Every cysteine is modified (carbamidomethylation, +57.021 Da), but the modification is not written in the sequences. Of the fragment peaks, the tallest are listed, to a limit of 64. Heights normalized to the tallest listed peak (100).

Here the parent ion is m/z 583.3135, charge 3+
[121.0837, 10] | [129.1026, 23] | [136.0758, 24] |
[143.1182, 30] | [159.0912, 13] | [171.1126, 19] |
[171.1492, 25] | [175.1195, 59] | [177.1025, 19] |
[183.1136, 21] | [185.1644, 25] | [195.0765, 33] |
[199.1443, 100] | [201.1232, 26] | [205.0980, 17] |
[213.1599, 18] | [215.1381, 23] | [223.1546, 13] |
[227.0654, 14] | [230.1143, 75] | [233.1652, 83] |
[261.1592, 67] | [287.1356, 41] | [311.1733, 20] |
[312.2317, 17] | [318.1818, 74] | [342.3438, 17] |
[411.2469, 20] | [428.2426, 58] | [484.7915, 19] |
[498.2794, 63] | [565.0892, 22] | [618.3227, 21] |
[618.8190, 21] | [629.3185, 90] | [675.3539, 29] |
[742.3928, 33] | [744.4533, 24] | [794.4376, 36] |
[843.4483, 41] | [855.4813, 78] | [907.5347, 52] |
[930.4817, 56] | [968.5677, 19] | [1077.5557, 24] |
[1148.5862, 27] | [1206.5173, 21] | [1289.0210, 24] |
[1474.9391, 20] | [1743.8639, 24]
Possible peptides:
  TQGIISAFSTIMSVHR (confident, 99%)
Elemental formula: C76H126N22O23S | Monoisotopic mass: 1746.9087 Da | Backbone bonds with an ion: 12 of 15 | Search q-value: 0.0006 | Organism: Mus musculus | Specificity: one end was not made by the enzyme | Order taken from the database: T1-Q2, V14-H15
Explained peaks: 175.1195 y1, 230.1143 b2, 287.1356 b3, 411.2469 y3, 498.2794 y4, 618.3227 y11++, 618.8190 y11++ isotope, 629.3185 y5, 742.3928 y6, 843.4483 y7, 930.4817 y8, 1077.5557 y9, 1148.5862 y10

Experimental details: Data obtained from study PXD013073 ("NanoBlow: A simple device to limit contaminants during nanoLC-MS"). The sample was taken from Mus musculus. Cleavage enzyme: trypsin. Precursors were fragmented using HCD; instrument: Q Exactive.